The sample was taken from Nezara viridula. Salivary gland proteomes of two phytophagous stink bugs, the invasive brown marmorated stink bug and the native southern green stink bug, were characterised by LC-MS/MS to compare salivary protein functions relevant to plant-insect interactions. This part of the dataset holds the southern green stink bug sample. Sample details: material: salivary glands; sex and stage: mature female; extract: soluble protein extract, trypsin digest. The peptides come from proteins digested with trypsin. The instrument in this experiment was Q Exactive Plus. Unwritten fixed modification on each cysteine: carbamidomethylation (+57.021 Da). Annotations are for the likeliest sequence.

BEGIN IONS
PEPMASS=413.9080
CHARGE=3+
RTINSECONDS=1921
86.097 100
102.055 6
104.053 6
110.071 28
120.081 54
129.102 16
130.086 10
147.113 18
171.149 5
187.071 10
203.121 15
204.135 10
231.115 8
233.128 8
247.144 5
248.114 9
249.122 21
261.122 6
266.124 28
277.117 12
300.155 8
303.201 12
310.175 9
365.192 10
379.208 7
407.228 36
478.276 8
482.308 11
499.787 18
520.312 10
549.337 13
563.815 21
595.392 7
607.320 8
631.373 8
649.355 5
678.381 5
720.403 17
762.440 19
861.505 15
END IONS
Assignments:
y1 +K 147.113
y2 +Y 310.175
y3 +P 407.228
y4 +L 520.312
y5 +E 649.355
y6 +L 762.440
y7 +V 861.505
y8^2 +H 499.787
y10^2 +GA 563.815
b4 379.208
b5 +V 478.276
b7 +LE 720.403
y1-H2O 129.102
y1-NH3 130.086
int(PY-CO) 233.128
int(PY) 261.122
int(GAH) 266.124
int(GAHV) 365.192
imm L/I 86.097
imm E 102.055
imm H 110.071
Match: LGAHVLELPYK (confidence 99%)
Mods: none; Monoisotopic mass: 1238.7023 Da; Mass error: -0.1 ppm; Share of listed intensity explained: 64%; Protein's organism: Nezara viridula; Observed mass: 1238.702 Da; Order not fixed by the main ion series: G2-A3